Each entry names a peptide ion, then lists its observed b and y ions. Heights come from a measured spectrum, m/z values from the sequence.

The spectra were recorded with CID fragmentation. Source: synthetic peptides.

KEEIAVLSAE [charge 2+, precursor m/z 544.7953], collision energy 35
219.098 = 14 <y2>
306.130 = 27 <y3>
387.187 = 2 <b3>
392.234 = 3 <b7^2>
419.214 = 77 <y4>
435.750 = 4 <b8^2>
471.269 = 7 <b9^2>
500.271 = 16 <b4>
518.282 = 16 <y5>
571.309 = 18 <b5>
589.319 = 14 <y6>
670.377 = 100 <b6>
702.403 = 3 <y7>
783.461 = 68 <b7>
870.493 = 24 <b8>
941.530 = 31 <b9>

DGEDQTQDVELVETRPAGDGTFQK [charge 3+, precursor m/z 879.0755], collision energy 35
302.098 = 7 <b3>
412.201 = 2 <y8^2>
417.125 = 10 <b4>
422.240 = 2 <y3>
538.778 = 5 <y10^2>
545.184 = 10 <b5>
580.309 = 18 <y5>
589.302 = 13 <y11^2>
646.231 = 9 <b6>
653.823 = 56 <y12^2>
695.336 = 1 <y6>
703.357 = 22 <y13^2>
752.357 = 3 <y7>
759.899 = 26 <y14^2>
774.290 = 10 <b7>
823.394 = 2 <y8>
824.420 = 41 <y15^2>
858.390 = 11 <b15^2>
889.317 = 1 <b8>
920.447 = 11 <y9>
931.468 = 58 <y17^2>
942.435 = 6 <b17^2>
970.945 = 4 <b18^2>
988.385 = 9 <b9>
995.497 = 70 <y18^2>
1028.459 = 3 <b19^2>
1046.021 = 100 <y19^2>
1076.548 = 1 <y10>
1107.493 = 2 <b21^2>
1110.051 = 32 <y20^2>
1117.428 = 2 <b10>
1167.564 = 85 <y21^2>
1177.596 = 3 <y11>
1230.512 = 4 <b11>
1232.085 = 4 <y22^2>
1245.057 = 2 <b23^2>
1306.639 = 2 <y12>
1329.580 = 9 <b12>
1458.623 = 1 <b13>

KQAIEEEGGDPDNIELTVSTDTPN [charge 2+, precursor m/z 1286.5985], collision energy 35
441.282 = 2 <b4>
547.236 = 2 <y5>
570.325 = 4 <b5>
634.268 = 13 <y6>
635.283 = 2 <b12^2>
699.367 = 4 <b6>
733.336 = 4 <y7>
813.368 = 1 <b15^2>
828.410 = 11 <b7>
834.384 = 6 <y8>
885.431 = 4 <b8>
920.434 = 3 <b17^2>
942.453 = 6 <b9>
947.468 = 6 <y9>
969.968 = 5 <b18^2>
1013.484 = 3 <b19^2>
1057.480 = 100 <b10>
1064.008 = 2 <b20^2>
1076.511 = 7 <y10>
1121.521 = 13 <b21^2>
1154.532 = 6 <b11>
1172.045 = 44 <b22^2>
1189.595 = 2 <y11>
1220.572 = 4 <b23^2>
1269.559 = 13 <b12>
1303.638 = 1 <y12>
1383.602 = 8 <b13>
1496.686 = 33 <b14>
1515.717 = 43 <y14>
1625.729 = 21 <b15>
1630.744 = 2 <y15>
1687.766 = 2 <y16>
1738.813 = 32 <b16>
1744.787 = 7 <y17>
1839.861 = 15 <b17>
1873.830 = 2 <y18>
1938.929 = 50 <b18>

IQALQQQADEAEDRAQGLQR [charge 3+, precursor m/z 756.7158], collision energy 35
242.150 = 6 <b2>
313.187 = 7 <b3>
414.744 = 2 <y7^2>
426.271 = 3 <b4>
472.257 = 3 <y8^2>
536.778 = 2 <y9^2>
554.330 = 3 <b5>
572.297 = 2 <y10^2>
636.818 = 4 <y11^2>
672.379 = 2 <y6>
682.388 = 2 <b6>
694.332 = 4 <y12^2>
729.850 = 10 <y13^2>
793.880 = 11 <y14^2>
810.447 = 2 <b7>
828.480 = 2 <y7>
857.909 = 14 <y15^2>
921.938 = 25 <y16^2>
978.480 = 27 <y17^2>
1013.999 = 100 <y18^2>

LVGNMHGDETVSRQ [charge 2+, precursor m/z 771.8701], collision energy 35
303.178 = 2 <y2>
355.176 = 2 <b7^2>
384.224 = 3 <b4>
390.210 = 12 <y3>
489.278 = 6 <y4>
515.265 = 26 <b5>
527.735 = 3 <b10^2>
577.269 = 2 <b11^2>
580.262 = 8 <y10^2>
590.326 = 16 <y5>
620.785 = 2 <b12^2>
637.283 = 8 <y11^2>
652.324 = 33 <b6>
665.794 = 100 <y12^2>
698.836 = 33 <b13^2>
709.345 = 6 <b7>
715.328 = 24 <y13^2>
719.368 = 36 <y6>
824.372 = 19 <b8>
834.395 = 12 <y7>
891.417 = 76 <y8>
953.415 = 9 <b9>
1028.476 = 61 <y9>
1054.462 = 3 <b10>
1153.531 = 11 <b11>
1159.516 = 12 <y10>
1240.563 = 1 <b12>
1330.580 = 10 <y12>

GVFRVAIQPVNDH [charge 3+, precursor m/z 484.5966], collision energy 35
157.097 = 1 <b2>
242.611 = 2 <y4^2>
291.138 = 21 <y5^2>
315.690 = 4 <b6^2>
355.167 = 5 <y6^2>
372.232 = 16 <b7^2>
385.147 = 2 <y3>
411.709 = 3 <y7^2>
436.261 = 100 <b8^2>
447.227 = 1 <y8^2>
574.812 = 1 <y10^2>
581.268 = 77 <y5>
630.372 = 8 <b6>
648.857 = 24 <b12^2>
709.326 = 3 <y6>
743.456 = 8 <b7>
871.515 = 6 <b8>

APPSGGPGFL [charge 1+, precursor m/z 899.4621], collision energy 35
353.182 = 1 <b4>
410.203 = 3 <b5>
433.245 = 16 <y4>
467.225 = 16 <b6>
490.266 = 10 <y5>
547.287 = 7 <y6>
564.278 = 4 <b7>
621.299 = 9 <b8>
731.372 = 78 <y8>
768.367 = 100 <b9>
828.425 = 51 <y9>

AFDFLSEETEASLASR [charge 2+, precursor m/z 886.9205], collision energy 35
262.151 = 9 <y2>
333.188 = 21 <y3>
334.140 = 12 <b3>
446.272 = 26 <y4>
481.208 = 7 <b4>
482.241 = 1 <y9^2>
533.304 = 55 <y5>
594.292 = 29 <b5>
604.341 = 55 <y6>
681.324 = 13 <b6>
733.384 = 33 <y7>
777.868 = 3 <y14^2>
810.367 = 15 <b7>
834.432 = 48 <y8>
851.402 = 2 <y15^2>
939.409 = 19 <b8>
963.474 = 46 <y9>
1040.457 = 19 <b9>
1092.517 = 38 <y10>
1169.500 = 21 <b10>
1179.549 = 100 <y11>
1240.537 = 30 <b11>
1292.633 = 21 <y12>
1327.569 = 14 <b12>
1439.701 = 4 <y13>
1440.653 = 10 <b13>
1511.690 = 13 <b14>
1554.728 = 2 <y14>
1598.722 = 4 <b15>

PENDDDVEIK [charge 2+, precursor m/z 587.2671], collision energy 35
227.103 = 21 <b2>
260.197 = 30 <y2>
341.146 = 8 <b3>
359.685 = 2 <y6^2>
389.239 = 8 <y3>
456.173 = 21 <b4>
474.219 = 2 <y8^2>
488.308 = 32 <y4>
571.199 = 19 <b5>
603.335 = 17 <y5>
686.226 = 29 <b6>
718.362 = 23 <y6>
785.295 = 9 <b7>
833.389 = 17 <y7>
914.337 = 33 <b8>
947.432 = 100 <y8>
1027.422 = 9 <b9>
1076.474 = 25 <y9>

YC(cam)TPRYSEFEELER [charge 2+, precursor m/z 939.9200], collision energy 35
324.101 = 8 <b2>
417.246 = 37 <y3>
425.149 = 3 <b3>
529.224 = 8 <b8^2>
546.288 = 66 <y4>
667.280 = 5 <b10^2>
675.331 = 11 <y5>
678.303 = 21 <b5>
679.323 = 11 <y10^2>
727.849 = 76 <y11^2>
731.801 = 8 <b11^2>
778.373 = 29 <y12^2>
822.399 = 100 <y6>
841.366 = 11 <b6>
852.864 = 5 <b13^2>
858.388 = 11 <y13^2>
928.398 = 8 <b7>
951.442 = 11 <y7>
1038.474 = 58 <y8>
1057.441 = 84 <b8>
1201.537 = 68 <y9>
1204.509 = 18 <b9>
1333.552 = 95 <b10>
1462.594 = 97 <b11>
1575.678 = 21 <b12>
1704.721 = 89 <b13>